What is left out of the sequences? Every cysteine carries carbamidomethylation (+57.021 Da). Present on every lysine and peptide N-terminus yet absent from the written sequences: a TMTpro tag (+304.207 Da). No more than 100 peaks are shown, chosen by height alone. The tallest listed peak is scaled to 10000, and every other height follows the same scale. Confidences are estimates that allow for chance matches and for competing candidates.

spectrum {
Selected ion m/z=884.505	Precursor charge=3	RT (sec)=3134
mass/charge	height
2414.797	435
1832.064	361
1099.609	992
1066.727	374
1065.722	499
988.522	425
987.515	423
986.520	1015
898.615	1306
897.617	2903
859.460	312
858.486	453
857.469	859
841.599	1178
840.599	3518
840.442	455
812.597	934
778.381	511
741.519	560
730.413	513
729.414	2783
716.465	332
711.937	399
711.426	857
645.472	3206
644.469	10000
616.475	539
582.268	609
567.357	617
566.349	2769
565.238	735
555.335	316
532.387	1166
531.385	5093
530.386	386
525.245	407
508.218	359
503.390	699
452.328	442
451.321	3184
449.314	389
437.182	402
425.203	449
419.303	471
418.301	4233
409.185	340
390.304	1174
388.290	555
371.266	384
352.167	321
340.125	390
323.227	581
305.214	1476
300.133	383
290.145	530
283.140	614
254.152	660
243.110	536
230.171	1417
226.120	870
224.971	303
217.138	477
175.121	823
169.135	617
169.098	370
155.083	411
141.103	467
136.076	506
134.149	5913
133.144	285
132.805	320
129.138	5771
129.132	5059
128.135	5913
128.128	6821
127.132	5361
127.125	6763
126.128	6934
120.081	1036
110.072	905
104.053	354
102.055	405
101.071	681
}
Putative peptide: LILPVGPAGGNQMLEQYDK [90%]
Modified residues: only the fixed ones
Molecular formula: C107[13C]14H197N25[15N]4O34S
Calculated monoisotopic mass: 2650.4650 Da
Intensity explained: 86%
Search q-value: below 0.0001
Species: Mus musculus
Matched peaks: 451.32 (y1) | 566.35 (y2) | 729.41 (y3) | 857.47 (y4) | 986.52 (y5) | 1099.61 (y6) | 418.30 (b1) | 531.39 (b2) | 644.47 (b3) | 741.52 (b4) | 840.60 (b5) | 897.62 (b6) | 840.44 (y4-NH3) | 390.30 (a1) | 503.39 (a2) | 616.48 (a3) | 812.60 (a5) | 141.10 (PA-CO internal) | 155.08 (GP internal) | 169.10 (PA internal) | 226.12 (GPA internal) | 243.11 (NQ internal) | 254.15 (PVG internal) | 283.14 (GPAG internal) | 300.13 (GNQ internal) | 525.25 (PAGGNQ internal) | 101.07 (Q immonium) | 102.06 (E immonium) | 104.05 (M immonium) | 136.08 (Y immonium) | 305.21 (cleaved tag) | 126.13 (reporter) | 127.13 (reporter) | 127.13 (reporter) | 128.13 (reporter) | 128.14 (reporter) | 129.13 (reporter) | 129.14 (reporter) | 133.14 (reporter) | 134.15 (reporter) | 419.30 (b1 13C) | 452.33 (y1 13C) | 532.39 (b2 13C) | 567.36 (y2 13C) | 645.47 (b3 13C) | 730.41 (y3 13C) | 841.60 (b5 13C) | 898.62 (b6 13C) | 987.52 (y5 13C) | 988.52 (y5 13C2)

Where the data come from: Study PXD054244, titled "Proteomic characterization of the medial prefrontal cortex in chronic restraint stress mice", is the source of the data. The sample was taken from Mus musculus. Experimental condition: material: medial prefrontal cortex. Protease for the digest: trypsin. Recorded on Orbitrap Fusion Lumos.